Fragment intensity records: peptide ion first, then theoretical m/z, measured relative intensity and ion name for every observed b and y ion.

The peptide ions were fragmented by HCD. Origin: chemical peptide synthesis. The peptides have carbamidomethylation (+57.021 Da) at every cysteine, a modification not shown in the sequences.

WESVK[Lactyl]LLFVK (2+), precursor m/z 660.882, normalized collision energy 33
147.11 32 y1
246.18 21 y2
310.21 2 y5^2
316.13 29 b2
393.25 38 y3
403.16 10 b3
410.27 3 y6^2
502.23 3 b4
506.33 27 y4
619.42 32 y5
702.35 3 b5
815.43 2 b6
819.53 51 y6
918.60 20 y7
928.51 2 b7
1005.63 100 y8
1075.58 2 b8
1134.68 42 y9

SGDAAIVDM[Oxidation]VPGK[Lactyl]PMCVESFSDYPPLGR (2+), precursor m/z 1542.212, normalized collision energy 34
175.12 21 y1
260.09 16 b3
331.12 15 b4
402.16 53 b5
442.28 15 y4
515.25 48 b6
539.33 59 y5
702.39 100 y6
729.34 14 b8

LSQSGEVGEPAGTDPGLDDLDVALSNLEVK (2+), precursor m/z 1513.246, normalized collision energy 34
147.11 22 y1
201.12 19 b2
246.18 34 y2
329.18 14 b3
375.22 27 y3
416.21 19 b4
473.24 14 b5
488.31 28 y4
602.28 22 b6
602.35 28 y5
689.38 90 y6
701.35 22 b7
758.37 9 b8
802.47 64 y7
849.45 8 y16^2
873.50 93 y8
887.41 26 b9
972.57 51 y9
1087.60 27 y10
1200.68 33 y11
1315.71 26 y12
1430.74 24 y13
1600.84 11 y15
1697.90 100 y16
1812.92 8 y17
1970.99 7 y19

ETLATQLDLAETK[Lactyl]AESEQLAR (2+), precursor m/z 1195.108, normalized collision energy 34
175.12 62 y1
231.10 24 b2
246.16 13 y2
344.18 23 b3
359.24 14 y3
415.22 10 b4
487.30 24 y4
616.34 14 y5
703.37 52 y6
832.42 24 y7
903.45 60 y8
1103.57 34 y9
1204.62 68 y10
1333.66 88 y11
1404.70 100 y12
1517.78 48 y13
1632.81 65 y14
1745.89 32 y15
1975.00 19 y17

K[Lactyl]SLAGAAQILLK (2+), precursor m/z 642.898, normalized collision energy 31
147.11 64 y1
260.20 20 y2
288.16 97 b2
343.23 16 y6^2
373.28 49 y3
400.22 14 b8^2
401.24 100 b3
407.26 1 y8^2
456.76 11 b9^2
472.28 40 b4
486.36 9 y4
529.30 16 b5
600.34 11 b6
614.42 10 y5
685.46 36 y6
756.50 15 y7
813.52 90 y8
884.56 71 y9
912.51 18 b9
997.64 67 y10
1084.67 36 y11

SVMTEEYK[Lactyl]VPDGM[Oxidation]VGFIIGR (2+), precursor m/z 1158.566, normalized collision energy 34
175.12 27 y1
187.11 10 b2
232.14 15 y2
318.15 7 b3
345.22 12 y3
419.20 6 b4
458.31 7 y4
662.40 12 y6
761.47 6 y7
965.52 21 y9
1080.55 5 y10
1177.60 100 y11
1276.67 23 y12
1476.79 12 y13
1639.85 8 y14

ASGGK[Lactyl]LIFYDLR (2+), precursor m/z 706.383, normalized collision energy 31
159.08 10 b2
175.12 22 y1
216.10 2 b3
273.12 8 b4
288.20 100 y2
403.23 16 y3
470.27 5 y7^2
473.24 20 b5
505.27 1 b9^2
566.29 24 y4
570.33 2 y8^2
586.32 18 b6
598.84 1 y9^2
627.35 1 y10^2
670.86 1 y11^2
699.40 3 b7
713.36 87 y5
826.45 98 y6
846.47 2 b8
939.53 90 y7
1124.56 1 b10
1139.65 9 y8
1196.67 9 y9
1253.69 13 y10
1340.72 1 y11